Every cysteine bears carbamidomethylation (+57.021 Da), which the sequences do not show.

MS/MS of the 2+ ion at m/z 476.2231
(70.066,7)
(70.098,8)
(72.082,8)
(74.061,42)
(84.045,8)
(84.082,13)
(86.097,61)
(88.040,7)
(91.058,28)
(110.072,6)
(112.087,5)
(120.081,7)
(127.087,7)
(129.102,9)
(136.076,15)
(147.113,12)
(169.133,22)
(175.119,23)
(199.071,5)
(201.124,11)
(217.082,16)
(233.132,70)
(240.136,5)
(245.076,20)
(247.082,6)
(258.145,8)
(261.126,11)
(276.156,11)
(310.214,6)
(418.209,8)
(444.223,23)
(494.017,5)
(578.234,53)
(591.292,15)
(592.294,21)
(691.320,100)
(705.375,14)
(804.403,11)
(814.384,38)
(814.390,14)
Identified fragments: 84.045 [Imm-E-H2O] | 86.097 [Imm-L/I] | 112.087 [Imm-R-NH3] | 175.119 [y1] | 233.132 [a2] | 261.126 [b2] | 310.214 [b3-CH4SO] | 418.209 [y3] | 444.223 [prec-CH4SO²⁺] | 578.234 [y4] | 691.320 [y5] | 804.403 [y6]
Peptide call: M(+15.99)ILCNER
How sure: high, 99%
Modified residues: oxidation on M1
Calculated mass: 950.4314 Da
Cleavages seen: 5 of 6
Precursor neutral mass: 950.432 Da

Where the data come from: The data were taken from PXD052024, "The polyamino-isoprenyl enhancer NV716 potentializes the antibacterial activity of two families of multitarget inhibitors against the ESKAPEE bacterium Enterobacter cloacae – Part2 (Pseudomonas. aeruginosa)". Species of origin: Pseudomonas aeruginosa BWHPSA046. Sample details: strain: PAO1; material: total cell lysate; extract: streptavidin enrichment of desthiobiotin-clicked proteins. Proteolysis: trypsin. The mass spectrometer was Q Exactive Plus. Where isotope peaks gave a fragment's charge, it was converted to its singly charged m/z.